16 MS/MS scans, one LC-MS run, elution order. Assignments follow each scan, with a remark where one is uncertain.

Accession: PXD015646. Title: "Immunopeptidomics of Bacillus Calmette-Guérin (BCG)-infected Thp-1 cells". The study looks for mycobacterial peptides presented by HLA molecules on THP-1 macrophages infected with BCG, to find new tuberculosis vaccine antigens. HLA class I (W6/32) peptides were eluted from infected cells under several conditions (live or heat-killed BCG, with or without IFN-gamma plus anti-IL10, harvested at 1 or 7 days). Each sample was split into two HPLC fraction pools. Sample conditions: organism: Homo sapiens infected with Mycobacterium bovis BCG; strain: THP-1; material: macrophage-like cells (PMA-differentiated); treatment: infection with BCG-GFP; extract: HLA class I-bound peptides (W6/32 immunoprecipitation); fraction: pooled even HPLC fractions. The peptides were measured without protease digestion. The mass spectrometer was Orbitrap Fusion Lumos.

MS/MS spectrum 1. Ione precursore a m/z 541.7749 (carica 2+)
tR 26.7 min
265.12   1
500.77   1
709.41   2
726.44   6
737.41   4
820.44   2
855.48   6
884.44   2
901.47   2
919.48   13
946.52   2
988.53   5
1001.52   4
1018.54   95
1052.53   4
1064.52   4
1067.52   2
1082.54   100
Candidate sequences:
1. SPRRGTVM(ox)Y [0.60]
Interpreted peaks: y2-64 = 265.12 | b7-17 = 737.41 | b8-17 = 884.44 | b8 = 901.47 | precursor = 1082.54

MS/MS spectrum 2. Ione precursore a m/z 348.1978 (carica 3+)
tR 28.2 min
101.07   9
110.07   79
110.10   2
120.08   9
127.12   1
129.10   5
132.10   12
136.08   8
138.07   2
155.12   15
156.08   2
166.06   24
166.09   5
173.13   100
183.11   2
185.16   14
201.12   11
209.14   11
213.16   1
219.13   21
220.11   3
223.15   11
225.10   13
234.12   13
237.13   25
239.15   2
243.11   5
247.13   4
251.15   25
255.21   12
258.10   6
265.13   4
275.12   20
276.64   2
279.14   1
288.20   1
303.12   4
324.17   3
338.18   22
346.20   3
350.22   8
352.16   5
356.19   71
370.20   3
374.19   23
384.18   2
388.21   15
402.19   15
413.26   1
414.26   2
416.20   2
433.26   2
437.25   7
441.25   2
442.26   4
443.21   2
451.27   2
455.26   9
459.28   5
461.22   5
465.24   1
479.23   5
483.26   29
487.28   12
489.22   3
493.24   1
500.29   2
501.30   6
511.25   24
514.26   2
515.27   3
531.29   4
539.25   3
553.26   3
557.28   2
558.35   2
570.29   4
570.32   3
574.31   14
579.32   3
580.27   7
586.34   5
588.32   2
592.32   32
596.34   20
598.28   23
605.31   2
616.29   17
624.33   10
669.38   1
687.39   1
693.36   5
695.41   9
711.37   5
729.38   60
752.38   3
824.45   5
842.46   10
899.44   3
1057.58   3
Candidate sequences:
1. TVIHHVHSL [0.99]
Protein match: Phospholipase ABHD3 (ABHD3, Q8WU67)
Interpreted peaks: Imm-H = 110.07 | y1 = 132.10 | a2 = 173.13 | b2-18 = 183.11 | int. VI-28 = 185.16 | b2 = 201.12 | int. HV-28 = 209.14 | int. VI = 213.16 | y2 = 219.13 | int. IH-28 = 223.15 | int. HS = 225.10 | int. HV = 237.13 | int. HH-28 = 247.13 | int. IH = 251.15 | int. HH = 275.12 | int. VHS = 324.17 | y3-18 = 338.18 | int. VIH = 350.22 | int. HHV = 374.19 | int. IHH = 388.21 | b4-18 = 433.26 | y4-18 = 437.25 | b4 = 451.27 | y4 = 455.26 | int. HVHS = 461.22 | int. VIHH = 487.28 | int. HHVH = 511.25 | b5-18 = 570.32 | y5-18 = 574.31 | b5 = 588.32 | y5 = 592.32 | b6-18 = 669.38 | b6 = 687.39 | y6-18 = 711.37 | y6 = 729.38 | b7 = 824.45 | y7 = 842.46

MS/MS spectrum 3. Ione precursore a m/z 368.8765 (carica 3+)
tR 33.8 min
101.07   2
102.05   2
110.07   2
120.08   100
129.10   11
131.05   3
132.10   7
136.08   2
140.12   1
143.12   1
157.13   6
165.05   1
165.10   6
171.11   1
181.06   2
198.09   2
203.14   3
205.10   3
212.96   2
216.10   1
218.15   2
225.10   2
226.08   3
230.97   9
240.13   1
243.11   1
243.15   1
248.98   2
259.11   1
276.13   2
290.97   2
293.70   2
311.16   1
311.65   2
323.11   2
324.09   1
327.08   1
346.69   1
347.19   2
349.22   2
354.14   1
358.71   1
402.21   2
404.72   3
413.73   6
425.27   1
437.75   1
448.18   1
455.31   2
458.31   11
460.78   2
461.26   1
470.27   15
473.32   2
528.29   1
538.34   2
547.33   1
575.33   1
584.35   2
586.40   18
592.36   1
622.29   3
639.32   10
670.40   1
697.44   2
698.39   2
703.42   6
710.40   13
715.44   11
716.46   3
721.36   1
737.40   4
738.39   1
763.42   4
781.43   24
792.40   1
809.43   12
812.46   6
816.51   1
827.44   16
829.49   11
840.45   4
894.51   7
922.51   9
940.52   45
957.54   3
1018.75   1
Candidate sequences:
1. FQNEKRVAL [0.99]
Protein match: NAD(P) transhydrogenase, mitochondrial (NNT, Q13423)
Interpreted peaks: Imm-Q = 101.07 | Imm-E = 102.05 | Imm-F = 120.08 | y1 = 132.10 | int. VA-28 = 143.12 | int. VA = 171.11 | y2 = 203.14 | int. QN = 243.11 | b2-17 = 259.11 | b2 = 276.13 | y5^2 = 293.70 | y6-18^2 = 349.22 | b6^2 = 402.21 | int. KRVA = 455.31 | y4 = 458.31 | y8-18^2 = 470.27 | int. NEKR = 528.29 | y5 = 586.40 | y6-18 = 697.44 | y6 = 715.44 | y7-17 = 812.46 | y7 = 829.49 | y8-17 = 940.52 | y8 = 957.54

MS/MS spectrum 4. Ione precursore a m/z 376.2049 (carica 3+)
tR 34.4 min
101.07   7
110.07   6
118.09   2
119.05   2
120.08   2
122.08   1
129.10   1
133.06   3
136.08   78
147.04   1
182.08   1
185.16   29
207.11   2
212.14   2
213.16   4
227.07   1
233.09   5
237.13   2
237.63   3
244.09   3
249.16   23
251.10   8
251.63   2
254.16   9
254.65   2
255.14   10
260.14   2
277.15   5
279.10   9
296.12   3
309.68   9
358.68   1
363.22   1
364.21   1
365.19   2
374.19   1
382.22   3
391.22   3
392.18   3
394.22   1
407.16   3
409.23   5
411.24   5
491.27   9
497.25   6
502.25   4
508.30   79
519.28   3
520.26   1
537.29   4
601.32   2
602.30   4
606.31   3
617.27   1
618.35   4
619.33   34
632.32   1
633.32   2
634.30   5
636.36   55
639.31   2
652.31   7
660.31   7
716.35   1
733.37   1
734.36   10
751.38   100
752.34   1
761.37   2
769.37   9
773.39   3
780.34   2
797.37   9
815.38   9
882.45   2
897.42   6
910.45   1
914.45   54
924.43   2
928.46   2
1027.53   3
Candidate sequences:
1. VLYDQPRHV [0.99]
Protein match: Mediator of RNA polymerase II transcription subunit 12 (MED12, Q93074)
Interpreted peaks: Imm-Q = 101.07 | Imm-H = 110.07 | y1 = 118.09 | Imm-Y = 136.08 | a2 = 185.16 | b2 = 213.16 | y2-18 = 237.13 | int. DQ = 244.09 | int. LY-28 = 249.16 | int. YD-28 = 251.10 | int. PR = 254.16 | y4^2 = 254.65 | y2 = 255.14 | int. LY = 277.15 | int. YD = 279.10 | int. QPR = 382.22 | int. PRH = 391.22 | int. LYD = 392.18 | y3-17 = 394.22 | int. YDQ = 407.16 | y3 = 411.24 | y4-17 = 491.27 | int. DQPR = 497.25 | y4 = 508.30 | int. QPRH = 519.28 | y5-17 = 619.33 | y5 = 636.36 | y6-18 = 733.37 | y6-17 = 734.36 | y6 = 751.38 | y7-17 = 897.42 | y7 = 914.45 | y8 = 1027.53

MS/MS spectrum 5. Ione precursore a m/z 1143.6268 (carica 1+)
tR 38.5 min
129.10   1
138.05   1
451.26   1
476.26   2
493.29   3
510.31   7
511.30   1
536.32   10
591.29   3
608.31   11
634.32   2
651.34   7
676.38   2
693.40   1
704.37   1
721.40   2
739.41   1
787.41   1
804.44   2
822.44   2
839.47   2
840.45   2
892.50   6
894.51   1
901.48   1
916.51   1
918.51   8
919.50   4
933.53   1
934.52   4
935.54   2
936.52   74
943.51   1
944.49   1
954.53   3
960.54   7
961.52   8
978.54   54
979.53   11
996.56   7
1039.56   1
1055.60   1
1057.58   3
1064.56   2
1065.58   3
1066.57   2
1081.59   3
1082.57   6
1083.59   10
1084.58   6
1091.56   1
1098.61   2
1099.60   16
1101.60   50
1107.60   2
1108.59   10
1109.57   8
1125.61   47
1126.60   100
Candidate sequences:
1. (pyro)-QPKRDLTRF [0.99]
Protein match: Large ribosomal subunit protein eL8 (RPL7A, P62424)
Interpreted peaks: b4-17 = 476.26 | b4 = 493.29 | y4 = 536.32 | b5-17 = 591.29 | b5 = 608.31 | y5-17 = 634.32 | y5 = 651.34 | a6 = 693.40 | b6-17 = 704.37 | b6 = 721.40 | b7-18 = 804.44 | b7 = 822.44 | y7-17 = 918.51 | y7 = 935.54 | b8-18 = 960.54 | b8-17 = 961.52 | b8 = 978.54 | precursor-18 = 1125.61 | precursor-17 = 1126.60

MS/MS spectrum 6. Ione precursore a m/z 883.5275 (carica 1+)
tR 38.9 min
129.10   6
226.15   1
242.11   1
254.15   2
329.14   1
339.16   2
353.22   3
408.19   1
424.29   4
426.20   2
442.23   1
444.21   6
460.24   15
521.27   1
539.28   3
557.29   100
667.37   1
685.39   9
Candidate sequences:
1. VVKPPGSSL [0.90]
Protein match: Ubiquitin carboxyl-terminal hydrolase BAP1 (BAP1, Q92560)
Interpreted peaks: int. KP = 226.15 | int. PGS = 242.11 | int. PGSS = 329.14 | int. PPGS = 339.16 | b4 = 424.29 | int. PPGSS = 426.20 | y5-18 = 442.23 | y5 = 460.24 | y6-18 = 539.28 | y6 = 557.29 | y7-18 = 667.37 | y7 = 685.39

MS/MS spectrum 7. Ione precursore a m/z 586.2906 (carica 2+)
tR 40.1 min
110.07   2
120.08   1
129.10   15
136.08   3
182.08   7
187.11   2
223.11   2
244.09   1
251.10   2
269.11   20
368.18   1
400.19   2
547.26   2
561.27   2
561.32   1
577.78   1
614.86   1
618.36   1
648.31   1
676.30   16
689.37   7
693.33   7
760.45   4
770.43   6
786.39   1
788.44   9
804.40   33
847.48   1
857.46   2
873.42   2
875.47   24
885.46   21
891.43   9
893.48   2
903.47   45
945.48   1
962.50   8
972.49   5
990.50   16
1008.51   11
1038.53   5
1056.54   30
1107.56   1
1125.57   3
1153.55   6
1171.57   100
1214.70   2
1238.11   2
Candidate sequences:
1. DQRFEKVSY [0.99]
Protein match: Inositol polyphosphate-5-phosphatase A (INPP5A, Q14642)
Interpreted peaks: Imm-F = 120.08 | Imm-Y = 136.08 | y1 = 182.08 | int. VS = 187.11 | b2 = 244.09 | y2-18 = 251.10 | y2 = 269.11 | y3 = 368.18 | b3 = 400.19 | b4 = 547.26 | int. QRFE = 561.27 | a5 = 648.31 | b5 = 676.30 | b6-18 = 786.39 | b6 = 804.40 | a7 = 875.47 | b7-18 = 885.46 | b7 = 903.47 | a8 = 962.50 | b8-18 = 972.49 | b8 = 990.50 | y8-18 = 1038.53 | y8 = 1056.54 | precursor = 1171.57

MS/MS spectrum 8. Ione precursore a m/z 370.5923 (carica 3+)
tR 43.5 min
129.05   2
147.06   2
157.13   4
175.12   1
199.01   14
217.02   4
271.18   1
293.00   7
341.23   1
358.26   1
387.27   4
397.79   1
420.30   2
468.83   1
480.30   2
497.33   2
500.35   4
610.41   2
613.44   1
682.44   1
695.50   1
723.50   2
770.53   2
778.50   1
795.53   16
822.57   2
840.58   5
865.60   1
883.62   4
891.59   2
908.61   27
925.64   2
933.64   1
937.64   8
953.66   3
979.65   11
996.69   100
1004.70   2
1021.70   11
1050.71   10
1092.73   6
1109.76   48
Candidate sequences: no peptide assigned

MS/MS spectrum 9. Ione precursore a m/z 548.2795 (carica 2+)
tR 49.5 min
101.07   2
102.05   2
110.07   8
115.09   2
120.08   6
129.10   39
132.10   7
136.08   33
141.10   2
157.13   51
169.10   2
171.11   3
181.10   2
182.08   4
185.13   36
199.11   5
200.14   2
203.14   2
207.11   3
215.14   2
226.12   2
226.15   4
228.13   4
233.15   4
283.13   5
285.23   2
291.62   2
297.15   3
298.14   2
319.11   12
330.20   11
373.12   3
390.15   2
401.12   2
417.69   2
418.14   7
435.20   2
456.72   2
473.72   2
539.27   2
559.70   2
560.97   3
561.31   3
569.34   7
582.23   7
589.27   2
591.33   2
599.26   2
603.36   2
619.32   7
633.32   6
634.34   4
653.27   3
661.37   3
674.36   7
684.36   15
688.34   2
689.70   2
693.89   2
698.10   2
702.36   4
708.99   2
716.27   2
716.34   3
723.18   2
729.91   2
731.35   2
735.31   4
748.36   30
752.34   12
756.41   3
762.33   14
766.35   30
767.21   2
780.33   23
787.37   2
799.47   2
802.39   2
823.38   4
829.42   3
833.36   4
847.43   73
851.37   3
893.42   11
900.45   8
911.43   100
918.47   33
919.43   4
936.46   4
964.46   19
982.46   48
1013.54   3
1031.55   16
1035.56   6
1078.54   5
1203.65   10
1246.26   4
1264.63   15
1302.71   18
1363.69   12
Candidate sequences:
1. LAYDRM(ox)PTL [0.99]
Protein match: Membrane protein MLC1 (MLC1, Q15049)
Interpreted peaks: y1 = 132.10 | Imm-Y = 136.08 | a2 = 157.13 | int. PT-28 = 171.11 | int. PT-18 = 181.10 | b2 = 185.13 | int. PT = 199.11 | y2-18 = 215.14 | y2 = 233.15 | y3 = 330.20 | int. YDR = 435.20 | b8-18^2 = 473.72 | precursor-18^2 = 539.27 | y5-64 = 569.34 | int. YDRM(ox) = 582.23 | b5 = 619.32 | y6-64 = 684.36 | b6-64 = 702.36 | y6 = 748.36 | b6 = 766.35 | y7-64 = 847.43 | y7-18 = 893.42 | b8-64 = 900.45 | y7 = 911.43 | y8-64 = 918.47 | a8 = 936.46 | b8 = 964.46 | y8 = 982.46

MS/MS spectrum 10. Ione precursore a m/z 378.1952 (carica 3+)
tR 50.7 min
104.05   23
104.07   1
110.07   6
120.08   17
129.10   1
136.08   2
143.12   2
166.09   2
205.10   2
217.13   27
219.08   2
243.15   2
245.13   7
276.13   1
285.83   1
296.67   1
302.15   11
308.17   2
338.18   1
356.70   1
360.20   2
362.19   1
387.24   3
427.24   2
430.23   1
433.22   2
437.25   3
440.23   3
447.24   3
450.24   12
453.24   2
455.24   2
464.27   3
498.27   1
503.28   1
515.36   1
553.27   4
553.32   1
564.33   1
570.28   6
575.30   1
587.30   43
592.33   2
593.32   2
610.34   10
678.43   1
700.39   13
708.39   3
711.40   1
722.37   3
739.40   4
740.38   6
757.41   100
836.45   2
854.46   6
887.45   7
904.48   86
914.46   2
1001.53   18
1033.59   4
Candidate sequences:
1. MPFGLHRQF [0.99]
Protein match: DNA-directed RNA polymerase I subunit RPA1 (POLR1A, O95602)
Interpreted peaks: Imm-M = 104.05 | Imm-H = 110.07 | Imm-F = 120.08 | y1 = 166.09 | int. FG = 205.10 | int. PF-28 = 217.13 | int. PF = 245.13 | y2-18 = 276.13 | int. PFG = 302.15 | int. GLH = 308.17 | y3-17 = 433.22 | y3 = 450.24 | int. FGLH = 455.24 | int. GLHR = 464.27 | y4-17 = 570.28 | y4 = 587.30 | y5 = 700.39 | int. PFGLHR = 708.39 | y6-17 = 740.38 | y6 = 757.41 | y7-17 = 887.45 | y7 = 904.48 | y8 = 1001.53

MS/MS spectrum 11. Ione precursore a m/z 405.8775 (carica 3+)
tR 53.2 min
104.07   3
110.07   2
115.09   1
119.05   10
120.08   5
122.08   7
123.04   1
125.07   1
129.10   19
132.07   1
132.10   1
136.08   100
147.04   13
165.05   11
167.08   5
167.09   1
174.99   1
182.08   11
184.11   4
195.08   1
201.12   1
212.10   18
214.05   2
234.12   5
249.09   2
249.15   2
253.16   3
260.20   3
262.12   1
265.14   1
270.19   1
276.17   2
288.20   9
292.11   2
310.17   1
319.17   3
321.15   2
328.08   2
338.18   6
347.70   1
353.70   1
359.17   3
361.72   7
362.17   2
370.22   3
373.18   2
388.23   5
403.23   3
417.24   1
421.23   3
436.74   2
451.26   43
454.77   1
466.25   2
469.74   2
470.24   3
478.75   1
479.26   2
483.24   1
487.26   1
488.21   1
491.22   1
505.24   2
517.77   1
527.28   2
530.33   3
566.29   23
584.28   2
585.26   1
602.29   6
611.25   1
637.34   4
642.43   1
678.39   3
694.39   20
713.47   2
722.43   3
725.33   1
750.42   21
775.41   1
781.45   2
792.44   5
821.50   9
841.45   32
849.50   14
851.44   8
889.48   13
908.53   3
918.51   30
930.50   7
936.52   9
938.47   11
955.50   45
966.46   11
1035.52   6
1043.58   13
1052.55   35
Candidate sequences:
1. YPNFKDIRY [0.99]
Protein match: Opioid growth factor receptor-like protein 1 (OGFRL1, Q5TC84)
Interpreted peaks: Imm-F = 120.08 | Imm-Y = 136.08 | y1 = 182.08 | int. PN-28 = 184.11 | int. PN = 212.10 | int. NF-28 = 234.12 | int. NF = 262.12 | int. IR = 270.19 | int. FK = 276.17 | y7^3 = 319.17 | y2-17 = 321.15 | y2 = 338.18 | y5^2 = 347.70 | int. PNF = 359.17 | y6^2 = 421.23 | y3 = 451.26 | y7-17^2 = 469.74 | int. PNFK = 487.26 | int. NFKD = 505.24 | b8^2 = 517.77 | y4 = 566.29 | int. PNFKD = 602.29 | y5 = 694.39 | y6 = 841.45 | y7-17 = 938.47 | y7 = 955.50 | y8-17 = 1035.52 | y8 = 1052.55

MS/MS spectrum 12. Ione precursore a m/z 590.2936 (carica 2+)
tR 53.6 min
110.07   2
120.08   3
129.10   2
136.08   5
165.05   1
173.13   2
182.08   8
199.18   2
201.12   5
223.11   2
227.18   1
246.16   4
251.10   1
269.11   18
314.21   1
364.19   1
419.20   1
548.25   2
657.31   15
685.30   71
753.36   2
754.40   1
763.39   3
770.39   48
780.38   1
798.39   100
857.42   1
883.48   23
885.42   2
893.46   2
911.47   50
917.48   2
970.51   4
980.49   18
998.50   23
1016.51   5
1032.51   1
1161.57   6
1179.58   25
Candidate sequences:
1. FDREHLLSY [0.99]
Protein match: Tropomodulin-3 (TMOD3, Q9NYL9)
Interpreted peaks: Imm-H = 110.07 | Imm-F = 120.08 | Imm-Y = 136.08 | int. LS-28 = 173.13 | y1 = 182.08 | int. LL-28 = 199.18 | int. LS = 201.12 | int. LL = 227.18 | y2-18 = 251.10 | y2 = 269.11 | int. LLS = 314.21 | y3-18 = 364.19 | b3 = 419.20 | b4 = 548.25 | a5 = 657.31 | b5 = 685.30 | a6 = 770.39 | b6-18 = 780.38 | b6 = 798.39 | a7 = 883.48 | b7-18 = 893.46 | b7 = 911.47 | y7 = 917.48 | a8 = 970.51 | b8-18 = 980.49 | b8 = 998.50 | y8 = 1032.51 | precursor = 1179.58

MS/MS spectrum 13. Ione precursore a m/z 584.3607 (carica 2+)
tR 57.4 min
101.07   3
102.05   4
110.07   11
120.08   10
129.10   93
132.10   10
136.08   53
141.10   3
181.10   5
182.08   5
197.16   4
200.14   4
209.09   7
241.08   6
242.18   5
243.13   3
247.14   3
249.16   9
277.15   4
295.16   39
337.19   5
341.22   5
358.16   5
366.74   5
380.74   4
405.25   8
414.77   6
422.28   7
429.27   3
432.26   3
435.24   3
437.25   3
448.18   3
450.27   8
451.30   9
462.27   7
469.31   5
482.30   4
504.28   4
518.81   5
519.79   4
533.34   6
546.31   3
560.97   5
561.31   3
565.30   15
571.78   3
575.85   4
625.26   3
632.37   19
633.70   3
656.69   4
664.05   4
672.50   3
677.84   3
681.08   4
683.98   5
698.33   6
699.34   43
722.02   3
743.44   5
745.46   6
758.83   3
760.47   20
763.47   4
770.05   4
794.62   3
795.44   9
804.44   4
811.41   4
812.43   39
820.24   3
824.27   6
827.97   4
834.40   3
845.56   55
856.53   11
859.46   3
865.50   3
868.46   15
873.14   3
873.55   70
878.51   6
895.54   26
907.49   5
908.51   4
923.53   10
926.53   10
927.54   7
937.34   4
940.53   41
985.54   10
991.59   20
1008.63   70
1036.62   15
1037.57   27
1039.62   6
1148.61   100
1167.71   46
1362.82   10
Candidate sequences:
1. KLYKNLLYL [0.99]
Protein match: Electron transfer flavoprotein regulatory factor 1 (ETFRF1, Q6IPR1)
Interpreted peaks: y1 = 132.10 | Imm-Y = 136.08 | b2 = 242.18 | y2-18 = 277.15 | y2 = 295.16 | int. NLL = 341.22 | b6^2 = 380.74 | b3 = 405.25 | int. KNLL = 469.31 | int. NLLY = 504.28 | b8^2 = 518.81 | b4 = 533.34 | b6-17 = 743.44 | b6 = 760.47 | y6 = 763.47 | a7 = 845.56 | b7-17 = 856.53 | b7 = 873.55 | y7 = 926.53 | a8 = 1008.63 | b8 = 1036.62 | y8 = 1039.62 | precursor = 1167.71

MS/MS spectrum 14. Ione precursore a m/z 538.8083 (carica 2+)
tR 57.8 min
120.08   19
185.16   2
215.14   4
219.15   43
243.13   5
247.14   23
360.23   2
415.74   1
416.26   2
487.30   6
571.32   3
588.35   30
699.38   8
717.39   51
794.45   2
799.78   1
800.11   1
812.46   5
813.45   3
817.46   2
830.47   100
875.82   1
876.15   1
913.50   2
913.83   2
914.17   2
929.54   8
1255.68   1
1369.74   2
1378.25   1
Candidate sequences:
1. FVIETARQL [0.99]
Interpreted peaks: Imm-F = 120.08 | a2 = 219.15 | y2-17 = 243.13 | b2 = 247.14 | b3 = 360.23 | y7^2 = 415.74 | y3 = 416.26 | y4 = 487.30 | y5-17 = 571.32 | y5 = 588.35 | y6-18 = 699.38 | y6 = 717.39 | y7-18 = 812.46 | y7-17 = 813.45 | b7 = 817.46 | y7 = 830.47 | y8 = 929.54

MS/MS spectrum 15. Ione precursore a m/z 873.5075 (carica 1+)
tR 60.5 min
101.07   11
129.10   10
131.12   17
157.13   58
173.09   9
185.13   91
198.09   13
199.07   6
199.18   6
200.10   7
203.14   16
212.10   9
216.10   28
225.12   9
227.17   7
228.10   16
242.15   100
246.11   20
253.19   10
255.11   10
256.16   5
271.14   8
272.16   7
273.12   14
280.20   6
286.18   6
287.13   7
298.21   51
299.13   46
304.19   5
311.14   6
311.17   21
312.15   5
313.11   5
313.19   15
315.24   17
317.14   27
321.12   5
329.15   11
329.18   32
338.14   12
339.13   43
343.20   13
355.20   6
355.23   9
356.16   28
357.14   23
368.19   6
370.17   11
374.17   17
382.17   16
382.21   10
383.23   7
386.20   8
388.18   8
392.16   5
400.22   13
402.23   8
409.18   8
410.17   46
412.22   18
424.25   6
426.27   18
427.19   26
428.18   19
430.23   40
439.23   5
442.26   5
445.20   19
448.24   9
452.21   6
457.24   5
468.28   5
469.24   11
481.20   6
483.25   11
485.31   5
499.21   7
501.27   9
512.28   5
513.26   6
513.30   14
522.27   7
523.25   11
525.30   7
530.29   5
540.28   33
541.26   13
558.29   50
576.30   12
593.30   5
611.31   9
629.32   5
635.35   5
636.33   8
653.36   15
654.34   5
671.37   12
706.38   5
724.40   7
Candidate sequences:
1. AIIQSGTAL [0.95]
Interpreted peaks: Imm-Q = 101.07 | a2 = 157.13 | b2 = 185.13 | y2 = 203.14 | int. SGT-18 = 228.10 | int. SGT = 246.11 | int. QSG-18 = 255.11 | int. QSG = 273.12 | y3-18 = 286.18 | b3 = 298.21 | y3 = 304.19 | int. IQS-18 = 311.17 | int. SGTA = 317.14 | int. IQS = 329.18 | y4-18 = 343.20 | int. IIQ = 355.23 | int. QSGT = 374.17 | int. IQSG = 386.20 | b4 = 426.27 | y5-18 = 430.23 | int. IIQS = 442.26 | y5 = 448.24 | a5 = 485.31 | b5 = 513.30 | y6-18 = 558.29 | y6 = 576.30 | b7-18 = 653.36 | b7-17 = 654.34 | b7 = 671.37 | b8-18 = 724.40

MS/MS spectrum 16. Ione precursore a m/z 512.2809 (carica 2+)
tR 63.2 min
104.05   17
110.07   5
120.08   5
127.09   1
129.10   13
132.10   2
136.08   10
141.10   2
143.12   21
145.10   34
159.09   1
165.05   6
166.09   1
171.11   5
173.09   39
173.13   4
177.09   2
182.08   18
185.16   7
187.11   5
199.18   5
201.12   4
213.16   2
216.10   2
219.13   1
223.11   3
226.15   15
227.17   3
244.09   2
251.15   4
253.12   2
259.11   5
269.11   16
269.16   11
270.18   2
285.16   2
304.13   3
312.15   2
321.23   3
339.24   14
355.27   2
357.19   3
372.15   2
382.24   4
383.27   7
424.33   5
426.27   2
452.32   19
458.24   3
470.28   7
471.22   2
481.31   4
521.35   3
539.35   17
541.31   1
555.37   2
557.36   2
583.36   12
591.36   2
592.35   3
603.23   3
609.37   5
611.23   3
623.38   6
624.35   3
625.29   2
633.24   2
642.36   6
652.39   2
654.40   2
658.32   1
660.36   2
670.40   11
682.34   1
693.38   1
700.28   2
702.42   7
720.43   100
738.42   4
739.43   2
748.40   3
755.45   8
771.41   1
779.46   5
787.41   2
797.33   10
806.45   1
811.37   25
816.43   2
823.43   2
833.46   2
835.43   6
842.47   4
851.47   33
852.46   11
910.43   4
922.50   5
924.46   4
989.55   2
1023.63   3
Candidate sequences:
1. TAMPKLLSY [0.99]
Protein match: snRNA-activating protein complex subunit 1 (SNAPC1, Q16533)
Interpreted peaks: Imm-M = 104.05 | Imm-Y = 136.08 | a2 = 145.10 | b2 = 173.09 | int. LS-28 = 173.13 | y1 = 182.08 | int. LL-28 = 199.18 | int. LS = 201.12 | int. PK = 226.15 | int. LL = 227.17 | y2 = 269.11 | b3 = 304.13 | int. PKL = 339.24 | int. KLL = 355.27 | int. MPK = 357.19 | int. PKLL = 452.32 | int. MPKL = 470.28 | int. PKLLS = 539.35 | y5 = 623.38 | b6-18 = 624.35 | b6 = 642.36 | y6-18 = 702.42 | y6 = 720.43 | b7-17 = 738.42 | b7 = 755.45 | y7-18 = 833.46 | b8 = 842.47 | y7 = 851.47 | y8 = 922.50